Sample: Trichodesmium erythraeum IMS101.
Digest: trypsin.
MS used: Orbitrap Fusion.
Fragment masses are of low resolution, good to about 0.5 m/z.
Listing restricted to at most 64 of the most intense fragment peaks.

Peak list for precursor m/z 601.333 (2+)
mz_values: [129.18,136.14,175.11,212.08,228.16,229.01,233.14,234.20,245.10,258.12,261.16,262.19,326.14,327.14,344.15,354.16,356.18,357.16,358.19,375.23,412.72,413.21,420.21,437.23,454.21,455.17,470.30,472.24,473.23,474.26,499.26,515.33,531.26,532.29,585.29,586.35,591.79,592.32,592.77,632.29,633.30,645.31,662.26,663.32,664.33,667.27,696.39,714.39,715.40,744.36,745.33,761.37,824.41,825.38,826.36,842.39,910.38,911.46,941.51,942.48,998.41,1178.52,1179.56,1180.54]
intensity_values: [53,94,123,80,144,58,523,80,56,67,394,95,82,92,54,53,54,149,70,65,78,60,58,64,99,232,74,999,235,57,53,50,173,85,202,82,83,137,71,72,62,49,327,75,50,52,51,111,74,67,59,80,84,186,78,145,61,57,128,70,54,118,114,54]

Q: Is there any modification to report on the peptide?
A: No reportable modification.

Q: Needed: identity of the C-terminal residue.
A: Lysine, symbol K.

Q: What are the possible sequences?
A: FLVQEIPNNK
Reliability: 99%

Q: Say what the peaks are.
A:
y4: 472.24
a2: 233.14
y2 or b2: 261.16
y4 isotope: 473.23
y4-NH3: 455.17
y5: 585.29
y7-NH3: 825.38
y3-H2O: 357.16
y7: 842.39
precursor-H2O(2+): 592.32
y8 or b8: 941.51
y6: 714.39
y4-H2O: 454.21
y7-H2O: 824.41
y5 isotope: 586.35
y7-NH3 isotope: 826.36
b4-H2O: 470.30
y3: 375.23
y1-H2O: 129.18
y6-H2O: 696.39

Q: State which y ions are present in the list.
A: y3, y4, y5, y6 and y7.